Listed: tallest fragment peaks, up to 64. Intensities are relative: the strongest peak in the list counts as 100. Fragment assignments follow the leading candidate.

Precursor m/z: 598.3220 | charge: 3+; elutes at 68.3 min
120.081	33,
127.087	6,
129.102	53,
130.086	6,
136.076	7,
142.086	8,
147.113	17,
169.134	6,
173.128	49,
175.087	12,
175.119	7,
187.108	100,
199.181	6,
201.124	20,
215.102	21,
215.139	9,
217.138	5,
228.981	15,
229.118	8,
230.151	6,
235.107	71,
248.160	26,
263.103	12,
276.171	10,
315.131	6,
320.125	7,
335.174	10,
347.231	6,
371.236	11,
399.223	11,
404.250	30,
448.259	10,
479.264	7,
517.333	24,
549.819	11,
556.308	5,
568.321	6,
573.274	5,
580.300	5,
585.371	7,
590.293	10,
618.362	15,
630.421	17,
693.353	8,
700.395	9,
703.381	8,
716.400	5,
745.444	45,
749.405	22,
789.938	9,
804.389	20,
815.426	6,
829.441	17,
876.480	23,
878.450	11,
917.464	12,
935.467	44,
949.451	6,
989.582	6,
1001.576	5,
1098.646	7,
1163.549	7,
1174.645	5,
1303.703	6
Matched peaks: 147.113: y1, 248.160: y2, 347.231: y3, 404.250: y4, 517.333: y5, 630.421: y6, 745.444: y7, 876.480: y8, 989.582: y9, 1174.645: y11, 1303.703: y12, 716.400: y13(2+), 789.938: y14(2+), 215.102: b2, 804.389: b7, 917.464: b8, 1163.549: b10, 129.102: y1-18, 130.086: y1-17, 230.151: y2-18, 573.274: b10-18(2+), 815.426: b15-17(2+), 187.108: a2, 173.128: internal-VT-28, 201.124: internal-VT, 229.118: internal-DI, 276.171: internal-FK, 315.131: internal-EGQ, 399.223: internal-DIIG, 120.081: imm F
Match: DVFKEGQLMDIIGVTK
Match confidence: 99%
PTMs: none
Elemental formula: C80H133N19O25S
Monoisotopic mass: 1791.9441 Da
Precursor error: +0.1 ppm
Bond coverage: 13 of 15
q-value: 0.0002
Observed mass: 1791.944 Da
Probable second peptide in the scan: DFGEMGLLGMK [z=2] - 263.103: b2, 320.125: b3, 335.174: y3, 448.259: y4, 618.362: y6, 749.405: y7, 878.450: y8, 935.467: y9

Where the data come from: Experimental condition: organism: Metallosphaera javensis and Candidatus Micrarchaeota ARM-1; material: whole cells; treatment: co-culture with symbiont ARM-1. Protease for the digest: trypsin. Note that the data were acquired on Orbitrap Exploris 480 with HCD fragmentation.